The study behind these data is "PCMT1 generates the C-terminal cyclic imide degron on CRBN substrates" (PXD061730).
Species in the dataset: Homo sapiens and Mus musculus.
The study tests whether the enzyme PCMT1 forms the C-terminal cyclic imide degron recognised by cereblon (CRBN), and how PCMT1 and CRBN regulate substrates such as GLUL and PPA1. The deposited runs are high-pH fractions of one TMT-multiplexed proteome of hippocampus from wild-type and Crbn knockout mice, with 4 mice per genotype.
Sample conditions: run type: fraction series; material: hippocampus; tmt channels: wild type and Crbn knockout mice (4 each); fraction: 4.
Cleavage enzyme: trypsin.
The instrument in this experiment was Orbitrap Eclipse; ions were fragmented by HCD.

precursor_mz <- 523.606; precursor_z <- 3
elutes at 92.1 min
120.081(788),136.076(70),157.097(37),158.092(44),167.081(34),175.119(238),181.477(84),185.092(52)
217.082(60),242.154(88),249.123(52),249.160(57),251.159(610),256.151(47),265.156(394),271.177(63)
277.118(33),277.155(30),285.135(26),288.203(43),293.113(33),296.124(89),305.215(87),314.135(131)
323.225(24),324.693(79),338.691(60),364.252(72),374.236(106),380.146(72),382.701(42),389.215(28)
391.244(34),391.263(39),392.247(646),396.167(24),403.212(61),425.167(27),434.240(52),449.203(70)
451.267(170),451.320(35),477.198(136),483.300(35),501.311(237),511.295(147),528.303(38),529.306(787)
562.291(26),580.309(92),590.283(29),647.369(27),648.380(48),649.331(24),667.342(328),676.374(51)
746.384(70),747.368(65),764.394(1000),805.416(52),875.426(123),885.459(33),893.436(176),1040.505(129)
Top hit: (+304.21)-SHFEPSEYIR, 0.99
Mods: a TMTpro tag on the N-terminus; Formula: C65[13C]7H106N16[15N]2O21; Calculated monoisotopic mass: 1567.7955 Da; Bonds covered: 9 of 9; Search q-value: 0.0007; Species: Mus musculus; Observed mass: 1567.796 Da; Residues the ladder does not order: none
Fragment ions:
y1	175.119
y2	288.203
y3	451.267
y4	580.309
y5	667.342
y6	764.394
y6²⁺	382.701
y7	893.436
y8	1040.505
b1	392.247
b2	529.306
b2²⁺	265.156
b3	676.374
b3²⁺	338.691
b4	805.416
b4²⁺	403.212
y1-NH3	158.092
y2-NH3	271.177
y3-NH3	434.240
y5-H2O	649.331
y6-H2O	746.384
y6-NH3	747.368
y7-H2O	875.426
b2-H2O	511.295
b2-H2O²⁺	256.151
a1	364.252
a2	501.311
a3	648.380
internal PS-CO	157.097
internal PS-H2O	167.081
internal PS	185.092
internal SE	217.082
internal FE-CO	249.123
internal YI-CO	249.160
internal FE	277.118
internal YI	277.155
internal HF	285.135
internal EY	293.113
internal EPS-H2O	296.124
internal EPS	314.135
internal SEY	380.146
internal PSEY	477.198
internal PSEYI	590.283
immonium F	120.081
immonium Y	136.076
tag ion	305.215